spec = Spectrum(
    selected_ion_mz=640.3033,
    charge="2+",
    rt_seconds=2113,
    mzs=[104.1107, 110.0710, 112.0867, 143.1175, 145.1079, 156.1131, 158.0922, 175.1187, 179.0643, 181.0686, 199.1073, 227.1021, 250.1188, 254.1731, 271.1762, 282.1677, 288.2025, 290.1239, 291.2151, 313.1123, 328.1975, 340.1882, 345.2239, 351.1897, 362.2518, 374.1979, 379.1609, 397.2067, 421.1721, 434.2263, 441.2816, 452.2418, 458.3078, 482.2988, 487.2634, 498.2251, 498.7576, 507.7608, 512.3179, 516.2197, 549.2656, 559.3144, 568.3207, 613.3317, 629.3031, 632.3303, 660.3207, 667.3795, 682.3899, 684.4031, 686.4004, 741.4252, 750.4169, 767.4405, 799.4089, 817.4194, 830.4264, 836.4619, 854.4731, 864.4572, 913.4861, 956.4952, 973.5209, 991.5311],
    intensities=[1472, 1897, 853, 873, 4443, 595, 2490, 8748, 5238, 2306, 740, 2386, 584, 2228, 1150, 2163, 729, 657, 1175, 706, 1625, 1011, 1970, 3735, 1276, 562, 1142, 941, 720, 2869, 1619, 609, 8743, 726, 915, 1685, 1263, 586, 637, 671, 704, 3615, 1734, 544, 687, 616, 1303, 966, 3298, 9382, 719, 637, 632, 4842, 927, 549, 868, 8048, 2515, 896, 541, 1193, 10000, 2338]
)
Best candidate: (itraq4)-HS(ph)M(ox)PELGLR
Assignment confidence: very strong
Calculated mass: 1278.5914 Da | Precursor mass error: +0.5 ppm | Share of listed intensity explained: 47% | Backbone bonds with an ion: 6 of 8 | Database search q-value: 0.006 | Measured neutral mass: 1278.592 Da | Order not shown by the fragments: S2-M3, P4-E5
Explained peaks:
m/z 110.0710: immonium H
m/z 112.0867: immonium R-NH3
m/z 145.1079: tag ion
m/z 158.0922: y1-NH3
m/z 175.1187: y1
m/z 254.1731: a1
m/z 271.1762: y2-NH3
m/z 282.1677: b1
m/z 288.2025: y2
m/z 328.1975: y3-NH3
m/z 340.1882: int PEL
m/z 345.2239: y3
m/z 351.1897: b2-H3PO4
m/z 397.2067: int PELG
m/z 421.1721: a2
m/z 441.2816: y4-NH3
m/z 458.3078: y4
m/z 498.2251: b3-H3PO4
m/z 667.3795: y6-NH3
m/z 684.4031: y6
m/z 767.4405: y7-CH4SO

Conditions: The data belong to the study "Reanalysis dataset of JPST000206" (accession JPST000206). Organism: Homo sapiens. The protein sample was treated with trypsin for digestion. Spectra were acquired on LTQ Orbitrap Velos.